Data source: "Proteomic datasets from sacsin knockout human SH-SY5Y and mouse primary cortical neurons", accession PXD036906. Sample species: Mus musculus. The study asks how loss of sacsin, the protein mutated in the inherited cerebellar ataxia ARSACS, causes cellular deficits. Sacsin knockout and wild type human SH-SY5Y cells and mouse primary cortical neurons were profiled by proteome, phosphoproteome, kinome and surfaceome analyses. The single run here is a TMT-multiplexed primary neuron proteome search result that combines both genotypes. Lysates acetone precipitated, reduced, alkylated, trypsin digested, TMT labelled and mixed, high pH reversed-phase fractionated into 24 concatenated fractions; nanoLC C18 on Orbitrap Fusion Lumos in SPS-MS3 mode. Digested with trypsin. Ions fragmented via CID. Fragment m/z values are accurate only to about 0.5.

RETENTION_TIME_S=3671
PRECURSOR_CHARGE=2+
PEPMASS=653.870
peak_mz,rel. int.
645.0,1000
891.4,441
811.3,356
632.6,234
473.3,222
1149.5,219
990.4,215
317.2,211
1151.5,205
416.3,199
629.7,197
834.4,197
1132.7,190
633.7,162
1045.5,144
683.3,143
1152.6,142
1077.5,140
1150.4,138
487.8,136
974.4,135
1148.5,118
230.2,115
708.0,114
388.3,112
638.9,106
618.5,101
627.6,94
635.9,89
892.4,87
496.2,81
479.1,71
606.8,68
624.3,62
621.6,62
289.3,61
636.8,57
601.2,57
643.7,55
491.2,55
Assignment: [TMT6plex]-SVGPLQYASR (confident, 99%)
PTMs: a TMT 6/10/11-plex tag on the N-terminus
Molecular formula: C55[13C]4H96N15[15N]O17
Theoretical neutral mass: 1305.7244 Da
Explained intensity: 57%
Precursor neutral mass: 1305.725 Da
Matched peaks: 496.2 -> y4, 624.3 -> y5, 834.4 -> y7, 891.4 -> y8, 990.4 -> y9, 317.2 -> b1, 416.3 -> b2, 473.3 -> b3, 683.3 -> b5, 811.3 -> b6, 974.4 -> b7, 1045.5 -> b8, 479.1 -> y4-NH3, 289.3 -> a1, 388.3 -> a2, 645.0 -> precursor-H2O++, 892.4 -> y8 isotope